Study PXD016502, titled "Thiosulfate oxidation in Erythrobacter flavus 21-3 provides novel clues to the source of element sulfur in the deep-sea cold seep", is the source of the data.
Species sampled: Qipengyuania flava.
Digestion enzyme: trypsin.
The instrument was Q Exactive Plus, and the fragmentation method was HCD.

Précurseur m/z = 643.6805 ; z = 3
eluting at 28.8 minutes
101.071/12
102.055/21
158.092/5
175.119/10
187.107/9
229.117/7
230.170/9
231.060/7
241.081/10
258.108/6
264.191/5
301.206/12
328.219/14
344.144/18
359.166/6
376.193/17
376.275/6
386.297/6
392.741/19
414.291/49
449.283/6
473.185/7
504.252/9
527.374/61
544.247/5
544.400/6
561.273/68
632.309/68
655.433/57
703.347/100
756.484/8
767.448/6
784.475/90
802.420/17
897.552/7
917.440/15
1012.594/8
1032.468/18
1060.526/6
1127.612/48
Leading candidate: [TMT6plex]-AILQELDDVAAGQGGSR
Conf.: 99%
Mods: a TMT 6/10/11-plex tag on the N-terminus | Elemental formula: C78[13C]4H138N23[15N]O29 | Calculated mass: 1928.0166 Da | Precursor error: +1.6 ppm | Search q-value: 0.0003 | Taxon: Qipengyuania flava | Measured neutral mass: 1928.020 Da | Order not fixed by the main ion series: G14-S16
Identified fragments:
imm. Q: 101.071
imm. E: 102.055
y1-NH3: 158.092
y1: 175.119
internal-LD: 229.117
cleaved tag: 230.170
internal-DD: 231.060
internal-QE: 258.108
b1: 301.206
internal-LDD: 344.144
y4-NH3: 359.166
y4: 376.193
a2: 386.297
b2: 414.291
internal-ELDD: 473.185
y5: 504.252
b3: 527.374
y6-NH3: 544.247
y6: 561.273
y7: 632.309
b4: 655.433
y8: 703.347
a5: 756.484
b5-NH3: 767.448
b5: 784.475
y9: 802.420
b6: 897.552
y10: 917.440
b7: 1012.594
y11: 1032.468
b8: 1127.612